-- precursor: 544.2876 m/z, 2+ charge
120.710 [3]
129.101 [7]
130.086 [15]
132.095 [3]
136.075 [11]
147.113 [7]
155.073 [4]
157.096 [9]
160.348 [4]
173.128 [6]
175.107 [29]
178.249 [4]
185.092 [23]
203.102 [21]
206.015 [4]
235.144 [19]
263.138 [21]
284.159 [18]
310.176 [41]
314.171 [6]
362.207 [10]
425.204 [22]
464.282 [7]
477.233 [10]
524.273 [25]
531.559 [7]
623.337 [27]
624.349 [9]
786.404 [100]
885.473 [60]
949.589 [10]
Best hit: TTVYVVDYK - 0.99
Molecular formula: C51H78N10O16
Calculated monoisotopic mass: 1086.5597 Da
Precursor mass error: +0.8 ppm
Cleavages seen: 7 of 8
Ion assignments:
| m/z | ion |
|---|---|
| 147.113 | y1+ |
| 310.176 | y2+ |
| 425.204 | y3+ |
| 524.273 | y4+ |
| 623.337 | y5+ |
| 786.404 | y6+ |
| 885.473 | y7+ |
| 203.102 | b2+ |
| 129.101 | y1-H2O+ |
| 130.086 | y1-NH3+ |
| 185.092 | b2-H2O+ |
| 284.159 | b3-H2O+ |
| 175.107 | a2+ |
| 235.144 | int(VY-CO) |
| 263.138 | int(VY) |
| 314.171 | int(VVD) |
| 362.207 | int(VYV) |
| 477.233 | int(YVVD) |
| 136.075 | Y immonium |

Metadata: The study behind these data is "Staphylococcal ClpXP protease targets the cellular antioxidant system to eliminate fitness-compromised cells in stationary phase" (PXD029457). The sample material stems from Staphylococcus aureus. Peptides were produced with trypsin as the protease. For these measurements the instrument was Orbitrap Fusion Lumos.